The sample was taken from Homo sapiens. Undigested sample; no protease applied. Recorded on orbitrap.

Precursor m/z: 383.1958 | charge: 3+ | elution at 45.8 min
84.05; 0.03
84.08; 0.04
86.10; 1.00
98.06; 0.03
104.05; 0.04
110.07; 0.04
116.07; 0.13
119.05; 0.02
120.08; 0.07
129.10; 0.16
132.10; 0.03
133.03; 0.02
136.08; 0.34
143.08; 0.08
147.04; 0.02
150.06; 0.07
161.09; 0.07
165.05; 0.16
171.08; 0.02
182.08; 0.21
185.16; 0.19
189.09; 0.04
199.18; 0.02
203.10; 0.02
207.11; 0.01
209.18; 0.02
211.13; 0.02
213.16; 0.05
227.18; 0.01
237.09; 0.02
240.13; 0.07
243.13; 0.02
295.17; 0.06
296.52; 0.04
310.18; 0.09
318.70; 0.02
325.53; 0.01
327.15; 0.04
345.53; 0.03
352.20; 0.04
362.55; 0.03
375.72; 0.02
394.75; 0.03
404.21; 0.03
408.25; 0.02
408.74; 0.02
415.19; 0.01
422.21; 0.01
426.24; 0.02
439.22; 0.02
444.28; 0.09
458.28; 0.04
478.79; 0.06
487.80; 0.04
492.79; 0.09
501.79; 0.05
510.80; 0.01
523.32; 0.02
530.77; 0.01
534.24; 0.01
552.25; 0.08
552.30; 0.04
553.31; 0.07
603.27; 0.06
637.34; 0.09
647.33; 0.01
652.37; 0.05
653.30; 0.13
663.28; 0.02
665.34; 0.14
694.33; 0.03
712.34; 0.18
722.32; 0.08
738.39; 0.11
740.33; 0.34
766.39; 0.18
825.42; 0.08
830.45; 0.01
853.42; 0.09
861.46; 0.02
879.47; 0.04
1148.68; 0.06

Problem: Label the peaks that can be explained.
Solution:
immonium E-H2O	84.05
immonium L/I	86.10
immonium H	110.07
immonium Y	136.08
a2	161.09
b2-H2O	171.08
y1	182.08
b2	189.09
LL-CO internal	199.18
LL internal	227.18
y2	295.17
y3	408.25
EER internal	415.19
y8²⁺	530.77
EERH internal	552.25
b5	603.27
a6	712.34
b6-H2O	722.32
b6	740.33
a7	825.42
y6	830.45
b7	853.42

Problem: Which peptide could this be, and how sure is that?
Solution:
1) STEERHLLY (confidence 98%)

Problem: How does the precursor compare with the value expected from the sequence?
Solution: Calculated m/z 383.1963 implies an error of -1.2 ppm.

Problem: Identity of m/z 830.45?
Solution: That peak, m/z 830.45, is y6: the last 6 residues (ERHLLY), charge 1+.

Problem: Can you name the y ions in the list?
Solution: y1, y2, y3, y6 and y8.